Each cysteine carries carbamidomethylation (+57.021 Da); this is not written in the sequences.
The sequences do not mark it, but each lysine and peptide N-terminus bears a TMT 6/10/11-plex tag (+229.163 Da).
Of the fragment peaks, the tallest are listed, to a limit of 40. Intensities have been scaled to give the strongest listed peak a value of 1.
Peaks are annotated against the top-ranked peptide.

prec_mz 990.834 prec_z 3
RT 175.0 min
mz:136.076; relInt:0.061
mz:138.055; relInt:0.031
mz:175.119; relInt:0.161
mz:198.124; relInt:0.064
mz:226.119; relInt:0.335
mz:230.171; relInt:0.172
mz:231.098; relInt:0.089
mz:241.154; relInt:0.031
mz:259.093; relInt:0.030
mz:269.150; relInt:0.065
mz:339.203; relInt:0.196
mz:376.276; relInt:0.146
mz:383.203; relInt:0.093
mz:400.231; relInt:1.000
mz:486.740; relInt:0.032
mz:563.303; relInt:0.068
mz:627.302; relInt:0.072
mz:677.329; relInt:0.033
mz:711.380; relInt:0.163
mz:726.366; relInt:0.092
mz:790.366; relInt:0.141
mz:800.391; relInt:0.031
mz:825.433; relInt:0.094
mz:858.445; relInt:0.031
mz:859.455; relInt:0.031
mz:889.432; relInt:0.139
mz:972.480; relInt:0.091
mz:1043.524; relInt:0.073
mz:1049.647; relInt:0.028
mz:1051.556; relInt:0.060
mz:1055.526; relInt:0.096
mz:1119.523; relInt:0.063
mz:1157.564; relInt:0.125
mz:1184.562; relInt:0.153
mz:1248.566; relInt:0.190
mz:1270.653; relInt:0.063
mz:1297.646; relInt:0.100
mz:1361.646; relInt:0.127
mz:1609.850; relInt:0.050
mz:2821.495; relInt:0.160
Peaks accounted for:
175.119  y1
400.231  y3
711.380  y6
858.445  y7
972.480  y8
1043.524  y9
1157.564  y10
1270.653  y11
627.302  b3
790.366  b4
889.432  b5
1119.523  b7
1248.566  b8
1361.646  b9
383.203  y3-NH3
563.303  b3-CH4SO
726.366  b4-CH4SO
825.433  b5-CH4SO
1055.526  b7-CH4SO
1184.562  b8-CH4SO
1297.646  b9-CH4SO
198.124  int(PQ-CO)
226.119  int(PQ)
231.098  int(TE)
259.093  int(EE)
339.203  int(LPQ)
136.076  immonium Y
230.171  cleaved tag
859.455  y7 isotope
Leading candidate: M(ox)YSYVTEELPQLINANFPVDPQR at M+1
Conf.: moderate
Could also be: M(ox)YSYVTEELPQ(deam)LINANFPVDPQR (very low)
Source protein: S-formylglutathione hydrolase (ESD, P10768)
Neutral mass: 2969.480 Da (M+1 peak)

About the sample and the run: Biological source: Homo sapiens. Recorded for this sample: material: lung tissue; clinical group: never-smoker lung adenocarcinoma without EGFR or ALK alteration; extract: tryptic peptides, high-pH reversed-phase fraction, global proteome; fraction: 9. The digestion used trypsin. Measured on Q Exactive (HCD).